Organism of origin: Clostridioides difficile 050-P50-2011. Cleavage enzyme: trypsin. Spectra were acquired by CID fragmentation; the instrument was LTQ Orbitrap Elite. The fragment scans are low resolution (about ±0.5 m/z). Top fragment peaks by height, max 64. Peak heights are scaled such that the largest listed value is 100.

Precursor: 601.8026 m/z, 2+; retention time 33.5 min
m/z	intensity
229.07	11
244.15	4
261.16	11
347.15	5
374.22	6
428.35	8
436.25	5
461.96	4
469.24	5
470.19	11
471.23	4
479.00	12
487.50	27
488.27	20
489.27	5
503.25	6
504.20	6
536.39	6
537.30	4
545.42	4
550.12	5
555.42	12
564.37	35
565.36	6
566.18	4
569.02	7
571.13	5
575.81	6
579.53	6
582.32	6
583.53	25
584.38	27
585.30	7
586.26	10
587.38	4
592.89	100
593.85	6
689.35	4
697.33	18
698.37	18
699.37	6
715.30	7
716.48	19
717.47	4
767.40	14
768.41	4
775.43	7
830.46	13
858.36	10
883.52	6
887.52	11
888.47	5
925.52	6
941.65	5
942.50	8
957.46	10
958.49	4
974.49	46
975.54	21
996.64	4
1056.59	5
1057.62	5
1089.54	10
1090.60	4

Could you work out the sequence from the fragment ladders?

Since the precursor at m/z 601.8026 has charge 2+, its neutral mass is 1201.591 Da.

y series, C-terminal end first, starting from the mass of water plus a proton (19.018):
y2 261.16: +242.14 = perhaps E + L/I, or K/Q + N (order unknown)
y3 374.22: +113.06 = L/I
y4 488.27: +114.05 = N
y6 716.48: +228.21 = perhaps D + L/I, or E + V, or M + P, or N + N (order unknown)
y7 830.46: +113.98 = N
y8 887.52: +57.06 = G
y9 974.49: +86.97 = S
y10 1089.54: +115.05 = D
From the final y ion to the whole peptide (MH+): 113.06 = L/I

b series (read from the N-terminus; start 1.007, a proton):
b2 229.07: +228.06 = perhaps D + L/I, or E + V, or M + P, or N + N (order unknown)
b ion 715.30: +486.23 = unidentified residues
b ion 942.50: +227.20 = perhaps A + R, or K/Q + V, or L/I + N (order unknown)
b ion 1056.59: +114.09 = N
The gap from the last b ion to the whole peptide (MH+, less water) is 128.00, which corresponds to K/Q

Sequence with mass gaps: LDSGN[228.21]NLN(K/Q). Mass does not tell L from I, so L stands for either.

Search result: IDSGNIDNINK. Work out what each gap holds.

228.21: ID, 228.111 by calculation
Whole peptide: calculated 1201.594 Da, measured 1201.591.

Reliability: near certain, 99%
Assignments:
229.07,b2
244.15,y2-17
261.16,y2
374.22,y3
469.24,b5-18
470.19,b5-17
479.00,y9-18^2
488.27,y4
489.27,y4 M+1
545.42,y10^2
582.32,b6-18
586.26,y5-17
587.38,y5-17 M+1
592.89,parent-18^2
697.33,b7-18
698.37,y6-18 or b7-17
715.30,b7
716.48,y6
717.47,y6 M+1
830.46,y7
887.52,y8
888.47,y8 M+1
925.52,b9-17
942.50,b9
957.46,y9-17
958.49,y9-17 M+1
974.49,y9
975.54,y9 M+1
1056.59,b10
1089.54,y10
1090.60,y10 M+1